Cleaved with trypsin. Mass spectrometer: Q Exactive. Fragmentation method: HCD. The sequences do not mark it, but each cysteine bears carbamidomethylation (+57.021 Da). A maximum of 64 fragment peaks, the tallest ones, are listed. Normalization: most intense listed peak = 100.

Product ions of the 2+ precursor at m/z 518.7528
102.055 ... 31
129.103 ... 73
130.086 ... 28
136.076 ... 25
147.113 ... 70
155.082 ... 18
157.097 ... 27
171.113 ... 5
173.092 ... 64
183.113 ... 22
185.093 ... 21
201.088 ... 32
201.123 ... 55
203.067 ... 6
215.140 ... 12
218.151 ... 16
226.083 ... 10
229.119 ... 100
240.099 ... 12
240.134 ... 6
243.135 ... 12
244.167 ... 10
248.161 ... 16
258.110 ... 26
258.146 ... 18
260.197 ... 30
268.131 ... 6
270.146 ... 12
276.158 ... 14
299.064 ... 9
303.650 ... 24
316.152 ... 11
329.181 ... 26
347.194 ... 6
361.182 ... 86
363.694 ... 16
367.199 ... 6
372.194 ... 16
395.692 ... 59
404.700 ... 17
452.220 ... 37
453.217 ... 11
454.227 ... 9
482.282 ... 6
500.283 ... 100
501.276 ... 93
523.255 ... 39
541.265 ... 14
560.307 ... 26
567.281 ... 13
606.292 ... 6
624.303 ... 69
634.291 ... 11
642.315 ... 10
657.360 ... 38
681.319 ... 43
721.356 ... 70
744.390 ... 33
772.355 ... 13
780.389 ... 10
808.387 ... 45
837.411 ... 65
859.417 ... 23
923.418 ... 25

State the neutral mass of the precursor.
1035.491 Da, found by subtracting 1.00728 from the m/z and multiplying the difference by 2.

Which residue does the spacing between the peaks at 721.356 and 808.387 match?
Gap: 87.031 | Match: serine (S) | Residue mass: 87.032

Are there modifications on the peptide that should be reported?
Yep: oxidation on M8.

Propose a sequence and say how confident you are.
  LDSPTASM(+15.99)AK (0.99)

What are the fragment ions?
ion	m/z
b2	229.119
y7(2+)	361.182
y1-H2O	129.103
y1	147.113
y7	721.356
y6	624.303
internal TA	173.092
y8-H2O(2+)	395.692
a2	201.123
y8	808.387
y5	523.255
y7-CH4SO	657.360
y4	452.220
y8-CH4SO	744.390
y1-NH3	130.086
internal SP-CO	157.097
y7-CH4SO(2+)	329.181
y6-CH4SO	560.307
y9	923.418
y6-H2O(2+)	303.650
y9-CH4SO	859.417
internal SP	185.093
internal TA-H2O	155.082
y8(2+)	404.700
y2	218.151
b6-H2O	567.281
internal PTA	270.146
b3	316.152
y6-H2O	606.292
internal DS	203.067

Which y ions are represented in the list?
y1, y2, y4, y5, y6, y7, y8 and y9.

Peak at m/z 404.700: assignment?
The identity of the m/z 404.700 peak is y8(2+): the last 8 residues (SPTASMAK), charge 2+.

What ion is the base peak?
The signal at m/z 229.119 is annotated b2: the first 2 residues (LD), charge 1+.

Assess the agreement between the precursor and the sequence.
Expected m/z 518.7526; deviation +0.4 ppm.